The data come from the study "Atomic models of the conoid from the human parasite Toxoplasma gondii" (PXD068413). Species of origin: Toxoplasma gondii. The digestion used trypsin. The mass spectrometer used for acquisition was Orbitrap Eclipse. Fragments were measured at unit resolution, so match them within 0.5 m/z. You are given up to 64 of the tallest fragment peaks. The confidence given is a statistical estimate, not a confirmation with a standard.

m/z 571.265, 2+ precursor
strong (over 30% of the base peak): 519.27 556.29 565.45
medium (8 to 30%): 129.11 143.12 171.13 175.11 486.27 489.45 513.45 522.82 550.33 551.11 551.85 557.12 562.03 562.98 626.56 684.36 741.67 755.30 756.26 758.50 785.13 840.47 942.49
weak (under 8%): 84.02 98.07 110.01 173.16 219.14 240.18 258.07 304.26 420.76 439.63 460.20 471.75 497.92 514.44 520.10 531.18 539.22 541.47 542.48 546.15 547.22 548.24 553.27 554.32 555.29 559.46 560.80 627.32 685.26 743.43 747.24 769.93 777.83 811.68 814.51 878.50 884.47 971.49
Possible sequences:
- GLSEAGAHDER | secure
Intensity explained: 30%
Backbone bonds with an ion: 7 of 10
From protein: EF hand domain-containing protein (TGME49_227800, S8GFP6)
Location: 1119-1129
Order taken from the database: G1-L2, G6-A7, H8-D9
Matched peaks: y1 = 175.11 | y2 = 304.26 | y4 = 556.29 | y6 = 684.36 | y7 = 755.30 | y8 = 884.47 | y9 = 971.49 | y9²⁺ = 486.27 | b2 = 171.13 | b3 = 258.07 | y4-NH3 = 539.22 | b3-H2O = 240.18 | a2 = 143.12 | imm H = 110.01 | y4+i = 557.12